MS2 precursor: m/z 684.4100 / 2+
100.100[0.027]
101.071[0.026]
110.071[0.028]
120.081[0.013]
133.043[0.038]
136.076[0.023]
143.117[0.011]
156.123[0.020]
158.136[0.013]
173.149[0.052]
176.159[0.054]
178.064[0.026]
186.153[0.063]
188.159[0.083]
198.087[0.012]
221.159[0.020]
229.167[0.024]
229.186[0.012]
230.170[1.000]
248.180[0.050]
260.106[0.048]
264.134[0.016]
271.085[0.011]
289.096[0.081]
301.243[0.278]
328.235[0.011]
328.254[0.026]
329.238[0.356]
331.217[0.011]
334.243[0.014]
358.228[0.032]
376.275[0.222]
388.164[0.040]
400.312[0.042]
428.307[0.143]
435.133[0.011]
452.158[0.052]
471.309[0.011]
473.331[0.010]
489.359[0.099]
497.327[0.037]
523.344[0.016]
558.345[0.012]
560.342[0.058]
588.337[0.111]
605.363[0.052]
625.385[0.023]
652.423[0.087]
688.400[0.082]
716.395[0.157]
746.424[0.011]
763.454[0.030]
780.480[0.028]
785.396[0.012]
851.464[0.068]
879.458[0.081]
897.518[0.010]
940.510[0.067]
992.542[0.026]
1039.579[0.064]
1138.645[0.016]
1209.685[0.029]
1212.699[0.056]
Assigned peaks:
376.275	y1
489.359	y2
652.423	y3
780.480	y4
940.510	y5
1039.579	y6
329.238	b1
428.307	b2
588.337	b3
716.395	b4
879.458	b5
992.542	b6
763.454	y4-17
301.243	a1
400.312	a2
560.342	a3
688.400	a4
851.464	a5
260.106	internal-VC[Carbamidomethyl]
289.096	internal-C[Carbamidomethyl]Q
388.164	internal-VC[Carbamidomethyl]Q
452.158	internal-C[Carbamidomethyl]QY
101.071	imm. Q
133.043	imm. C(cam)
136.076	imm. Y
230.170	cleaved tag
Best match: [TMT6plex]-VVC[Carbamidomethyl]QYLK[TMT6plex]
How sure: very strong
Runners-up: none in contention
Modifications: a TMT 6/10/11-plex tag on the N-terminus, carbamidomethylation on C3 and a TMT 6/10/11-plex tag on K7 | Formula: C57[13C]8H108N12[15N]2O15S | Precursor error: +0.4 ppm | Intensity explained: 78% | Organism: Homo sapiens | Measured neutral mass: 1366.805 Da | Residues whose order the peaks leave open: none

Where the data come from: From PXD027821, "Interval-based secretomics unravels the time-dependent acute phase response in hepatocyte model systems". The biological material was derived from Homo sapiens. Experimental condition: material: secretome (cell culture supernatant). The proteins underwent trypsin digestion. Measured on Q Exactive.